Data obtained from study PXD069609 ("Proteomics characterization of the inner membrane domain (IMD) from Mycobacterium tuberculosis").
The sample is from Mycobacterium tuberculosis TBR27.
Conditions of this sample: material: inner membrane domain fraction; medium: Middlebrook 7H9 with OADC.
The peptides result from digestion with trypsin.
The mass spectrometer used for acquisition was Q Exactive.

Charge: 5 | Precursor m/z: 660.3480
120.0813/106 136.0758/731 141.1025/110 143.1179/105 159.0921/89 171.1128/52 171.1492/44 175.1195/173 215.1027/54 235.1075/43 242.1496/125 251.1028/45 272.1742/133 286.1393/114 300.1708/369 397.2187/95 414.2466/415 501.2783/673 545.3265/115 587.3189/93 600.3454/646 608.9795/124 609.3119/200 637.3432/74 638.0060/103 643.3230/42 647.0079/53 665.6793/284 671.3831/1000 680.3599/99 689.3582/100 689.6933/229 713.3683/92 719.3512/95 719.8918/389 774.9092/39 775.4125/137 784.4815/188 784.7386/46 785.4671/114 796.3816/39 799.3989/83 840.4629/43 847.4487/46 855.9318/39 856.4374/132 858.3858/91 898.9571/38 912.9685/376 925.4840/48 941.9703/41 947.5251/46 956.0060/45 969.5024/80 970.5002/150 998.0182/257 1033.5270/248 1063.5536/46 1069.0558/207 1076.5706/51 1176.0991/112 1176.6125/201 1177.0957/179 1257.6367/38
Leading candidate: VVGHYYKPGFHPSQLGGLGAAVDYLAVSPAAR
How sure: 99%
PTMs: none
Molecular formula: C153H229N41O41
Explained intensity: 76%
Bond coverage: 18 of 31
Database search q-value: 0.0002
Precursor neutral mass: 3296.704 Da
Order not shown by the fragments: V1-G3, H4-Y6, P8-H11, P12-Q14, V22-D23, P29-A31
Annotation: 120.08 Imm-F; 136.08 Imm-Y; 143.12 LG-CO internal; 171.11 LG internal; 171.15 a2; 175.12 y1; 215.10 VD internal; 242.15 QL internal; 286.14 AVD internal; 300.17 y3-NH3; 397.22 y4-NH3; 414.25 y4; 501.28 y5; 600.35 y6; 608.98 b17(3+); 609.31 y29(5+); 643.32 b11(2+); 665.68 b19(3+); 671.38 y7; 689.36 b20(3+); 689.69 b20(3+)+i; 719.35 b6; 784.48 y8; 799.40 b14(2+); 847.45 b7; 855.93 b15(2+); 912.97 b17(2+); 947.53 y9; 969.50 b18(2+); 998.02 b19(2+); 1033.53 b20(2+); 1069.06 b21(2+); 1176.10 b23(2+); 1176.61 b23(2+)+i; 1177.10 b23(2+)+2i; 1257.64 b24(2+)